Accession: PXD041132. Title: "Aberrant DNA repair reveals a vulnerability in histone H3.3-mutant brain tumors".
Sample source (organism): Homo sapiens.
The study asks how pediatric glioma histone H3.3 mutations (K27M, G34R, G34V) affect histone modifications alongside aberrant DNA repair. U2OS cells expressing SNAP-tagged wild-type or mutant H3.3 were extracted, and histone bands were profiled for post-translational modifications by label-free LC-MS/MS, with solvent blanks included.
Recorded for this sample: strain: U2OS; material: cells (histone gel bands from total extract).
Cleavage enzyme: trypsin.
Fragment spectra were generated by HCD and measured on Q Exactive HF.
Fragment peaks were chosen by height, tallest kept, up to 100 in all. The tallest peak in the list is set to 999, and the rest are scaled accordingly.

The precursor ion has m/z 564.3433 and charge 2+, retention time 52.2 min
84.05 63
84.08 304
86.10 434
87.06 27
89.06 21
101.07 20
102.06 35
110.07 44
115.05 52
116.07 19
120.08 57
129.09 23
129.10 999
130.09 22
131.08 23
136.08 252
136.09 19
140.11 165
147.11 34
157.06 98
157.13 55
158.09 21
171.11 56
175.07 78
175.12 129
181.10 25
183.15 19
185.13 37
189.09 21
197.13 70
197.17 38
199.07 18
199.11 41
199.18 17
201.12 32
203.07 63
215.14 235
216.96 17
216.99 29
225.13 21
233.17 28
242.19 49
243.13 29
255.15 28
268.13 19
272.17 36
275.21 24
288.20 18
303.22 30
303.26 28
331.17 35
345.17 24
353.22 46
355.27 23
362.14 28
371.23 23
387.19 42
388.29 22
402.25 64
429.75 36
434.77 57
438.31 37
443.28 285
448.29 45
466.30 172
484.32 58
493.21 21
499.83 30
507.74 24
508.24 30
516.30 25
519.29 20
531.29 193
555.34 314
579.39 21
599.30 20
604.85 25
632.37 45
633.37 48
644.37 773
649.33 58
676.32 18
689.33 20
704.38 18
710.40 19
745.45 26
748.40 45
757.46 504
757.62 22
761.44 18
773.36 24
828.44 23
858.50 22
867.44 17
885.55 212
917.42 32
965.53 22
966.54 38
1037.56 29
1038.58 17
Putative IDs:
1. EIKILENLR: 0.99
Modified residues: none | Chemical formula: C50H90N14O15 | Matched intensity: 53% | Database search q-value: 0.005 | Order not fixed by the main ion series: E1-I2
Ions assigned: y1 at 175.12 | y2 at 288.20 | y3 at 402.25 | y4 at 531.29 | y5 at 644.37 | y6 at 757.46 | y7 at 885.55 | y7²⁺ at 443.28 | b2 at 243.13 | b3 at 371.23 | b4 at 484.32 | y1-NH3 at 158.09 | y7-NH3²⁺ at 434.77 | b2-H2O at 225.13 | b3-H2O at 353.22 | b4-H2O at 466.30 | b5-H2O at 579.39 | a1 at 102.06 | a2 at 215.14 | prec-H2O²⁺ at 555.34 | internal IK at 242.19 | internal IKI at 355.27 | imm(E-H2O) at 84.05 | imm(K-NH3) at 84.08 | imm(L/I) at 86.10 | imm(N) at 87.06
Likely co-fragmented peptide: SDPTSYAGYIEDLKK, 3+, precursor 562.95. Ions: y1 at 147.11 | b2 at 203.07 | y2 at 275.21 | y3 at 388.29 | y5 at 632.37 | y6 at 745.45 | y8 at 965.53